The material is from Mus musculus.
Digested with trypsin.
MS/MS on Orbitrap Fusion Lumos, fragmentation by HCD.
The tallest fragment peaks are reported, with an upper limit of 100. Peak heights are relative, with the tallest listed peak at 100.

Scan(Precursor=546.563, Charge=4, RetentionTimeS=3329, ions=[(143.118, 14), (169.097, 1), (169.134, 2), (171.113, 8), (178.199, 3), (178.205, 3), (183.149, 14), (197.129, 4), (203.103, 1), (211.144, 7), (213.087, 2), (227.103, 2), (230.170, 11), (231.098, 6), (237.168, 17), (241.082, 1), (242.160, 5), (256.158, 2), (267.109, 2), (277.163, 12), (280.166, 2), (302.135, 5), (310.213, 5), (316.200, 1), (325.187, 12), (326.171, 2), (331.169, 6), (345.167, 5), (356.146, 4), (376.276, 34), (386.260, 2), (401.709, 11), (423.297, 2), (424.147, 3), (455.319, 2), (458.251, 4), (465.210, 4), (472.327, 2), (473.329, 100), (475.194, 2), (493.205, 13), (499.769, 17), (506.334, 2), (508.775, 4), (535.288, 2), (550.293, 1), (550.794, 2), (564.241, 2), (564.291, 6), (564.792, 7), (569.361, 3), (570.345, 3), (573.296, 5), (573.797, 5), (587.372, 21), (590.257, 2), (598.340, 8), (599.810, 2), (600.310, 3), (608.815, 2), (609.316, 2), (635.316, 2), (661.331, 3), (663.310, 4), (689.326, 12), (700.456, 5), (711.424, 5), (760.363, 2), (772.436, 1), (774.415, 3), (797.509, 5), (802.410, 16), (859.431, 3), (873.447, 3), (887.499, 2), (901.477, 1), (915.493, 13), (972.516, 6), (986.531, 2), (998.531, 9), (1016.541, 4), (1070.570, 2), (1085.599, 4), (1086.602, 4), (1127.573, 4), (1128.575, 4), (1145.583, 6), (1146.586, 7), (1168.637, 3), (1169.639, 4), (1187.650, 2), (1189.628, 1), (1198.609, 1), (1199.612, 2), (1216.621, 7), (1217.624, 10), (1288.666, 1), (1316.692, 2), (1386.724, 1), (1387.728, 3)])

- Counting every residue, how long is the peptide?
  Its length is 18 residues.

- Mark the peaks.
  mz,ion
376.276,y1
473.329,y2
237.168,y2^2
587.372,y3
700.456,y4
797.509,y5
171.113,b2
663.310,b6
760.363,b7
859.431,b8
972.516,b9
1085.599,b10
1386.724,b13
455.319,y2-18
569.361,y3-18
570.345,y3-17
1168.637,b11-18
143.118,a2
635.316,a6
302.135,internal-TEA
310.213,internal-PVL
325.187,internal-PLN
356.146,internal-PEE
423.297,internal-PVLL
493.205,internal-PEEH
590.257,internal-PEEHP
689.326,internal-PEEHPV
230.170,cleaved tag
1086.602,b10 isotope
1169.639,b11-18 isotope

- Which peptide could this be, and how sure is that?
  VAPEEHPVLLTEAPLNPK[+229.1629] (confidence 99%)